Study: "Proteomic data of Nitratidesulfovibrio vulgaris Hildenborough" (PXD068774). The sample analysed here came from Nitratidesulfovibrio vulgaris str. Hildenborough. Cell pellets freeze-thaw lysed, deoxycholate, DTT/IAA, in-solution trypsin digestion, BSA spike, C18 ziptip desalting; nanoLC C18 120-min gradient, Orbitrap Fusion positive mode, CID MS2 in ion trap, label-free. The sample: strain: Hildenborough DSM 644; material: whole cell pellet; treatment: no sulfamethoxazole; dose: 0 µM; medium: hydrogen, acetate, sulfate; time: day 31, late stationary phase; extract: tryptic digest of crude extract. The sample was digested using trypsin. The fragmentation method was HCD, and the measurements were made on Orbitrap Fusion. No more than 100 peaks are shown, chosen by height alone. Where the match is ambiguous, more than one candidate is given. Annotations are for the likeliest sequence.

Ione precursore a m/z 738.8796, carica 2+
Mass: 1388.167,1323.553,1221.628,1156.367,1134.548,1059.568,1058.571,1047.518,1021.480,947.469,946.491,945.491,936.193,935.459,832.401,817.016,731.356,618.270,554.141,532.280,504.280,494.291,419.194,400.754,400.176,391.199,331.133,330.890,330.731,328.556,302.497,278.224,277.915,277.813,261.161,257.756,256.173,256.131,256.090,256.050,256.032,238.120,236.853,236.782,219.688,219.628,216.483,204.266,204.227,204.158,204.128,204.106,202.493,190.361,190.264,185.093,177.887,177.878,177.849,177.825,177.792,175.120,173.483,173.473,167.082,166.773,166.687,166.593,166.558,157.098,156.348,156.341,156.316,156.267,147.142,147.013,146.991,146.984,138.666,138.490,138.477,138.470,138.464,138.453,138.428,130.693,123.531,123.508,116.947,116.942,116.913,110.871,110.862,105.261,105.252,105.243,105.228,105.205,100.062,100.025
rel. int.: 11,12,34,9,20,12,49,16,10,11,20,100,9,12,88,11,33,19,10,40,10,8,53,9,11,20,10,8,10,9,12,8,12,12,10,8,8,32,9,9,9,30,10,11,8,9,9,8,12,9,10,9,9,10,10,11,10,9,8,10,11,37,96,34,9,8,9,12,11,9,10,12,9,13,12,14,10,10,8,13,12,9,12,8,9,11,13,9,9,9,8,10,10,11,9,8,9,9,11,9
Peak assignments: 175.12: y1 +R; 618.27: y5; 731.36: y6 +I; 832.40: y7 +T; 945.49: y8 +L; 1058.57: y9 +I; 1221.63: y10 +Y; 185.09: b2 +PS; 256.13: b3 +A; 419.19: b4 +Y; 532.28: b5 +I; 167.08: b2-H2O; 238.12: b3-H2O; 157.10: a2; 391.20: a4; 946.49: y8 M+1; 1059.57: y9 M+1
Likeliest peptide: PSAYILTIAC[+57.0215]PDR
P(correct): 0.99
Mods: carbamidomethylation on C10
Monoisotopic mass: 1475.7443 Da
Mass error: +0.3 ppm
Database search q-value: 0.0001
Protein: Formyltetrahydrofolate deformylase (purU, Q72BU4)
Location: 2-14